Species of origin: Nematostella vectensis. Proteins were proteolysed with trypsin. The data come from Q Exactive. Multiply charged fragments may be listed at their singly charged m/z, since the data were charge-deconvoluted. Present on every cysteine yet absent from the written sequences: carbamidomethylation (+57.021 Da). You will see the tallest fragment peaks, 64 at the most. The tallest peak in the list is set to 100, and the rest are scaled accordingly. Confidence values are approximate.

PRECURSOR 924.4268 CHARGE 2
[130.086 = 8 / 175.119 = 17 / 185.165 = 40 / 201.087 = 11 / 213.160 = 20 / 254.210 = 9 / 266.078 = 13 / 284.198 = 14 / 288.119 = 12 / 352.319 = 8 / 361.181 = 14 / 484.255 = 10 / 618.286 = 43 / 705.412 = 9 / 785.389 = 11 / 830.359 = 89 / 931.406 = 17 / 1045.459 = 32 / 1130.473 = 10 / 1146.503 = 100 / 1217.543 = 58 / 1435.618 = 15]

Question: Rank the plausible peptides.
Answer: LVAESMATNTPDQEGER (prob. 99%)

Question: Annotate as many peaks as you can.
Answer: [(175.119, "y1"), (185.165, "a2"), (201.087, "int(AE)"), (213.160, "b2"), (284.198, "b3"), (288.119, "int(AES)"), (361.181, "y3"), (618.286, "y5"), (785.389, "b8-H2O"), (830.359, "y7"), (931.406, "y8"), (1045.459, "y9"), (1146.503, "y10"), (1217.543, "y11"), (1435.618, "y13")]